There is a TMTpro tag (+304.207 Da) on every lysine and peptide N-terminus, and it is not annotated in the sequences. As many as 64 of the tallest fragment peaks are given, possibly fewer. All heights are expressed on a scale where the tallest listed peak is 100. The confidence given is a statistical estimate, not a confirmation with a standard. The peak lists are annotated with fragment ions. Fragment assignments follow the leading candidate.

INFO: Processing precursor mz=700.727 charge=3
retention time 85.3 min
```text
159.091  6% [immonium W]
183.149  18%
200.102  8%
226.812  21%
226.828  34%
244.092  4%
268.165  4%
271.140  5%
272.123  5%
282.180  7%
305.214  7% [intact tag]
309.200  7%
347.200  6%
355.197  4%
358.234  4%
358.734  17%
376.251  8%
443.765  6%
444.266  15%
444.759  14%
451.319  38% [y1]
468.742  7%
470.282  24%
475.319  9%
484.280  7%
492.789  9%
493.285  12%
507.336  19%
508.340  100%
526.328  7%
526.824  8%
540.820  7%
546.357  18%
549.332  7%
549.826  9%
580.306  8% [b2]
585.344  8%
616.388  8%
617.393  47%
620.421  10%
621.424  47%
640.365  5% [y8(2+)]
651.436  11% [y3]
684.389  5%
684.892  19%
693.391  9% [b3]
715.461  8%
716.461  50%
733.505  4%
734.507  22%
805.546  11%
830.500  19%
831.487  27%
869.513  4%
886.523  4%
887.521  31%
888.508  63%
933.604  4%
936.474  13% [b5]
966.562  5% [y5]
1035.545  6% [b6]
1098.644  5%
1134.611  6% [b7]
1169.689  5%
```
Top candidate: M[Oxidation]QLQDVVWESLK
Conf.: 90%
Other possibilities: none
PTMs: oxidation on M1; Chemical formula: C82[13C]14H156N18[15N]4O27S; Share of listed intensity explained: 12%; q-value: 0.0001; Species: Bdellovibrio bacteriovorus; Measured neutral mass: 2099.159 Da; Order not shown by the fragments: M1-Q2, W8-E9, S10-L11

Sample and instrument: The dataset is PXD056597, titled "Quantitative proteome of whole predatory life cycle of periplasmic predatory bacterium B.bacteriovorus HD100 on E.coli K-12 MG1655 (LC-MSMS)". This one is from Bdellovibrio bacteriovorus HD100. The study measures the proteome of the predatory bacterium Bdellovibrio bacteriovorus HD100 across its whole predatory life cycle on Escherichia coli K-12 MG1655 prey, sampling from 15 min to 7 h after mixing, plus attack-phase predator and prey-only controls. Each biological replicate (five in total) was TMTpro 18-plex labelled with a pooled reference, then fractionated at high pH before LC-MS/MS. Enzyme: trypsin. Mass spectrometer used: Orbitrap Fusion Lumos.